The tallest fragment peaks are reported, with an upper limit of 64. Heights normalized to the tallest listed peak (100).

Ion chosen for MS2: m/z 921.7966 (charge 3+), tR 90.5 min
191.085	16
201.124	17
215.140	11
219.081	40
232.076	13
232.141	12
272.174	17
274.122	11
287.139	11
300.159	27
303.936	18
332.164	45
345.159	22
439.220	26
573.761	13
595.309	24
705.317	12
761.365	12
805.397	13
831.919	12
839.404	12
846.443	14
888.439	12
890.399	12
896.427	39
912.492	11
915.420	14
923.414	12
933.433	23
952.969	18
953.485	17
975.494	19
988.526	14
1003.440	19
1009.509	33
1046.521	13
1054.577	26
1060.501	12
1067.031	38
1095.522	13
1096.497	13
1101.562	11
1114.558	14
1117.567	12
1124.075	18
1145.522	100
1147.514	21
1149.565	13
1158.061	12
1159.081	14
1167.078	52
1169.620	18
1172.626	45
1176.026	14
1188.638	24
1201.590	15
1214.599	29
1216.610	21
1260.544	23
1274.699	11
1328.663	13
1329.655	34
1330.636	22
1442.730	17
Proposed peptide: SMIVSLDILPLSLVDPSAESQGQEGR and a sodium ion in place of a proton (+21.982 Da), position not fixed by the fragments, possible, 40%
Neutral mass: 2762.368 Da
Peak assignments: {"191.085": "a2", "219.081": "b2", "232.141": "y2", "332.164": "b3", "761.365": "y7", "839.404": "y16-NH3²⁺", "890.399": "y8", "896.427": "y17²⁺", "952.969": "y18²⁺", "1009.509": "y19²⁺", "1067.031": "y20²⁺", "1114.558": "y21-H2O²⁺", "1145.522": "y11", "1158.061": "y22-H2O²⁺", "1167.078": "y22²⁺", "1216.610": "y23²⁺", "1329.655": "y25-H2O²⁺"}

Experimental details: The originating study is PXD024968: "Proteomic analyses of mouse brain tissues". The biological source of the sample is Mus musculus. The digesting enzyme was trypsin. Fragmentation by HCD; spectra measured on Q Exactive HF.